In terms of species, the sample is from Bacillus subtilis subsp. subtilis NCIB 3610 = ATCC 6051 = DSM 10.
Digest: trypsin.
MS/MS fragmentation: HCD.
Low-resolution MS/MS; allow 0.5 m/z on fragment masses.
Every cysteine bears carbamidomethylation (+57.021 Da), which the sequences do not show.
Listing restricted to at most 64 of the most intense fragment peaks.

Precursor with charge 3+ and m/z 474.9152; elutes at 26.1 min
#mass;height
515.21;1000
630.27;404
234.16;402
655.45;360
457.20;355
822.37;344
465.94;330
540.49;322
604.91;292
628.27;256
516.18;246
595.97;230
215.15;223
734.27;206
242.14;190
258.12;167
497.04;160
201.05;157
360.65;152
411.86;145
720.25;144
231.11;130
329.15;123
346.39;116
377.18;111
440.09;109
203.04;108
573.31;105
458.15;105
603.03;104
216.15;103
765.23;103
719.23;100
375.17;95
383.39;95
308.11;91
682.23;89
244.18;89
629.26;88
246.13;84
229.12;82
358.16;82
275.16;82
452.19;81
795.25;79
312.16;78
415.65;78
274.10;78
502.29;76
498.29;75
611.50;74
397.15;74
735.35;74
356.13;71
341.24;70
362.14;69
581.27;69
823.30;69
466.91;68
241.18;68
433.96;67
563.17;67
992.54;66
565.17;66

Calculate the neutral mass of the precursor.
1421.724 Da, obtained as 3 × (m/z − 1.00728).

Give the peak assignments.
515.21  y4
655.45  y12 2+
822.37  y7
540.49  y10 2+
604.91  y11 2+
628.27  y5
516.18  y4 13C
215.15  b2
258.12  y4 2+
497.04  y9 2+
360.65  y10 3+
411.86  y7 2+
765.23  y6
383.39  y6 2+
629.26  y5 13C
795.25  b8
823.30  y7 13C
992.54  y9

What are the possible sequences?
1) ITESGIGHIPQDR 0.99

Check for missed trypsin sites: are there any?
It has none.

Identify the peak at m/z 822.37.
The m/z 822.37 peak is y7, meaning the last 7 residues (GHIPQDR), charge 1+.

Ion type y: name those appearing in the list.
y4, y5, y6, y7, y9, y10, y11 and y12.

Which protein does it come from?
Guanosine import ATP-binding protein NupO (nupO, O05253), residues 329 to 341.